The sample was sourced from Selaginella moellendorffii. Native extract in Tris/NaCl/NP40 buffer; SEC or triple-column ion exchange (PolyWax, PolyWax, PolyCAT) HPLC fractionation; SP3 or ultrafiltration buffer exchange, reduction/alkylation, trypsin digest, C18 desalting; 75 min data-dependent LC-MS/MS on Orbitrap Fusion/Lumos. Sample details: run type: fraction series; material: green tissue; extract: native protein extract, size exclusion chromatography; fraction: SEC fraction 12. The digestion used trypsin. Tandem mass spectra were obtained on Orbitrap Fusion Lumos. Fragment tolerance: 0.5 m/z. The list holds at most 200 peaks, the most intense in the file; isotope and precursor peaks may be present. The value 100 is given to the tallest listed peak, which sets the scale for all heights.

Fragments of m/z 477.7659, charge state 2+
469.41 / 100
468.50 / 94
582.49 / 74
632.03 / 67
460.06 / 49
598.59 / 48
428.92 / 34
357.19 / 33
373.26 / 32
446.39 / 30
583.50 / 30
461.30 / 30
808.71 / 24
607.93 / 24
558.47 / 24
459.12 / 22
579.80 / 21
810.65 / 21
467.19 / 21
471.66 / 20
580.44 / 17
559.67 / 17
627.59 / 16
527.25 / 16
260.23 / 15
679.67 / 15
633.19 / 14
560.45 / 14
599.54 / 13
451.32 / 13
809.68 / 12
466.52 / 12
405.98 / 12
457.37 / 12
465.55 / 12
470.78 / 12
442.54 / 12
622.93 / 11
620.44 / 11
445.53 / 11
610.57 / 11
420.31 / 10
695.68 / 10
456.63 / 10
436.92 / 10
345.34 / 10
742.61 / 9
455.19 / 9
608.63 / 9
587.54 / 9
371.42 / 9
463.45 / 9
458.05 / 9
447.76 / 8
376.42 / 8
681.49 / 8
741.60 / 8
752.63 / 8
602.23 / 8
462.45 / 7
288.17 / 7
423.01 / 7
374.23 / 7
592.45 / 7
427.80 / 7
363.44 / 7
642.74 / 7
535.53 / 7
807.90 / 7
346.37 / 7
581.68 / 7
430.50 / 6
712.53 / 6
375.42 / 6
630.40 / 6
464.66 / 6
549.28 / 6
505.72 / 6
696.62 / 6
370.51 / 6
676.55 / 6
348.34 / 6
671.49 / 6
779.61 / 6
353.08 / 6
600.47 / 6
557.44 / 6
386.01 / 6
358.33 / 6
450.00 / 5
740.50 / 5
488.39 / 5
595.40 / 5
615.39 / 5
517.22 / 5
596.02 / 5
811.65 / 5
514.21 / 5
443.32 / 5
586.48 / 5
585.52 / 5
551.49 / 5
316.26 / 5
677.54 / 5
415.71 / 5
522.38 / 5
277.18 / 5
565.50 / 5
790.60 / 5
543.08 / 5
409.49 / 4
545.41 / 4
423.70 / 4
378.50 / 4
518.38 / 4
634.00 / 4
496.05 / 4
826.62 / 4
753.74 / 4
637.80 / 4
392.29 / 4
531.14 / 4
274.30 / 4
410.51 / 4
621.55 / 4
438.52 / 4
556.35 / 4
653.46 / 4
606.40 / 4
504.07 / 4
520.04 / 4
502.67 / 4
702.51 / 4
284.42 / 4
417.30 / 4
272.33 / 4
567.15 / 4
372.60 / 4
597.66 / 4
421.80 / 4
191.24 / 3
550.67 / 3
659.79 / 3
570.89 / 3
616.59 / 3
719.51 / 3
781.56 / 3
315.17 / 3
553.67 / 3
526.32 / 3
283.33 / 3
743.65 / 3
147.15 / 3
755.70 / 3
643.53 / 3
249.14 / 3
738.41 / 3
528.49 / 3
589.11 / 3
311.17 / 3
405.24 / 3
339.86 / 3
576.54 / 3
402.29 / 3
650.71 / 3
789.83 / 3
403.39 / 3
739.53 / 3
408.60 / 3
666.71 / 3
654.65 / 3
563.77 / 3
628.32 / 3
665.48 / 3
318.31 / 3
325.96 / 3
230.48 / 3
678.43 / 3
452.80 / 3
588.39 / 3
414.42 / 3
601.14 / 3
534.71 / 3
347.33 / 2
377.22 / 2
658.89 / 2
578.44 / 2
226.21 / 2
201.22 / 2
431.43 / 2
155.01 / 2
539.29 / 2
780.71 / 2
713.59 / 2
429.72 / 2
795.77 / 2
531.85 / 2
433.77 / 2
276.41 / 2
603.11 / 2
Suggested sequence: SGDLPQPIK
Assignment confidence: 95%
Could also be: n/a
PTMs: none; Monoisotopic mass: 953.5182 Da; Bond coverage: 5 of 8; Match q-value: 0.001
Peak annotations:
ion	m/z
y5	582.49
b6	598.59
y3	357.19
b4	373.26
y5 isotope	583.50
b8	808.71
y7	810.65
b6-18	580.44
b3 or y2	260.23
b6 isotope	599.54
b8 isotope	809.68
y7^2	405.98
y6	695.68
b4 isotope	374.23
y6 isotope	696.62
y3 isotope	358.33
y7 isotope	811.65